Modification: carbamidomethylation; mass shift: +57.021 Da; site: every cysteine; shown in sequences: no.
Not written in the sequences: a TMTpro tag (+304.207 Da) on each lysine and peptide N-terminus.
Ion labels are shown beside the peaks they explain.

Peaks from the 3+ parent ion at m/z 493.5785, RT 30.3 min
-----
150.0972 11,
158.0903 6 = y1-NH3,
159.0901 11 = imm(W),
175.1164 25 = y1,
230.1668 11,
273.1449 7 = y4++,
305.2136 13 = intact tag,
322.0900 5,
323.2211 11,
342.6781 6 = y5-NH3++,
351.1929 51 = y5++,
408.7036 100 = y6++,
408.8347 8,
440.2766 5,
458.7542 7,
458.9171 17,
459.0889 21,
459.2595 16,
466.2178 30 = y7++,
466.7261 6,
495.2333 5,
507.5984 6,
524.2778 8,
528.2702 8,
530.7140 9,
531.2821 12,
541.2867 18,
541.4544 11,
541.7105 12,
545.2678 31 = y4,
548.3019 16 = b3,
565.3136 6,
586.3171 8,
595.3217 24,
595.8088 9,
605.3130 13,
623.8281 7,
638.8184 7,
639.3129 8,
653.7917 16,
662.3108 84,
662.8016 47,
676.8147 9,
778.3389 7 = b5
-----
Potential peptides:
- GADDDRPSWR (99%)
Modified residues: only the fixed ones | Monoisotopic mass: 1477.7234 Da | Share of listed intensity explained: 40% | Neutral mass: 1477.714 Da | Order not fixed by the main ion series: G1-D3, P7-W9

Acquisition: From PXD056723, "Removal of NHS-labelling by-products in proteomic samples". The study covers Homo sapiens and Bos taurus. Conditions of this sample: strain: Expi293; material: cell line tryptic peptides; treatment: Tris quench. Enzyme used for proteolysis: trypsin. Fragmentation: HCD; instrument: Orbitrap Ascend.